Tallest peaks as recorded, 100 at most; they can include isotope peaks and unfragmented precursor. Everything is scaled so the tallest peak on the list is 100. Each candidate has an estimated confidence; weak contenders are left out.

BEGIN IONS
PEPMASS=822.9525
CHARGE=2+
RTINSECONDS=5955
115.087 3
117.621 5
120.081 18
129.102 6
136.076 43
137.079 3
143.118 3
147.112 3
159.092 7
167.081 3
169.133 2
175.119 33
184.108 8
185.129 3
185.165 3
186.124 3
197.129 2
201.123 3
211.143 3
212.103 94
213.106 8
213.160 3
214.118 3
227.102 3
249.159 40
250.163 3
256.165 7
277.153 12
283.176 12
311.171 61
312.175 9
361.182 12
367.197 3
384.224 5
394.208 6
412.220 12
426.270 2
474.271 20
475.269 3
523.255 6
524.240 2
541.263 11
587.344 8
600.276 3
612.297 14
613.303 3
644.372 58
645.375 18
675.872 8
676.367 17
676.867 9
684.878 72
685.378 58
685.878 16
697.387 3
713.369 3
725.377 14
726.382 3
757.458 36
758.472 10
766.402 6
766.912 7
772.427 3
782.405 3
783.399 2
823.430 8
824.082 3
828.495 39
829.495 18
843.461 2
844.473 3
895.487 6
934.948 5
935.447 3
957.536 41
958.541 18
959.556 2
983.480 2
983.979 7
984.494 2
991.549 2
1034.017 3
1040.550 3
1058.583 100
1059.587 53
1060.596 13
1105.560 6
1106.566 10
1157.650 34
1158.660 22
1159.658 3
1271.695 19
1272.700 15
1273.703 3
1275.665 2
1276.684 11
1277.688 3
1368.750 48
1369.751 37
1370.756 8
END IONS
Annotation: y10 (1058.58) | internal PN (212.10) | y13²⁺ (684.88) | internal PNV (311.17) | y13²⁺ M+1 (685.38) | y6 (644.37) | y10 M+1 (1059.59) | y13 (1368.75) | immonium Y (136.08) | y9 (957.54) | a2 (249.16) | y8 (828.50) | y13 M+1 (1369.75) | y7 (757.46) | y11 (1157.65) | y1 (175.12) | y11 M+1 (1158.66) | y4 (474.27) | y12 (1271.70) | y8 M+1 (829.50) | y9 M+1 (958.54) | y6 M+1 (645.38) | y13-NH3²⁺ (676.37) | y13²⁺ M+2 (685.88) | y12 M+1 (1272.70) | internal PNVTEA (612.30) | y10 M+2 (1060.60) | internal PNVT (412.22) | b2 (277.15) | y3 (361.18) | internal PNVTE (541.26) | internal PNV M+1 (312.18) | y13-NH3²⁺ M+1 (676.87) | internal PN-CO (184.11) | y5 (587.34) | y13 M+2 (1370.76) | internal PN M+1 (213.11) | y13-H2O²⁺ (675.87) | y14²⁺ (766.40) | internal NV (214.12) | a2 M+1 (250.16) | internal VT (201.12) | immonium Y M+1 (137.08) | b10-H2O (1040.55) | internal AL (185.13) | y11 M+2 (1159.66) | internal NV-CO (186.12) | y12 M+2 (1273.70) | internal PNVTEA M+1 (613.30) | b9-NH3 (984.49)
Peptide candidates:
  LYPNVTEALGILADR: 99%
PTMs: none
Monoisotopic mass: 1643.8883 Da
Precursor mass error: +1.3 ppm
Explained intensity: 83%
Bond coverage: 13 of 14
Protein: Phosphoglycolate phosphatase (gph, A1B995)
Location: 92-106
Organism: Paracoccus denitrificans
Neutral mass: 1643.890 Da
Order taken from the database: A13-D14

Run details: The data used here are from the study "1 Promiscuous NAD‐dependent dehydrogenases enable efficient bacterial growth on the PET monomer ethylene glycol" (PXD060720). Derived from Paracoccus denitrificans SD1. Sample details: material: cells. enzyme=trypsin. Instrument: Orbitrap Exploris 480 (fragmentation by HCD).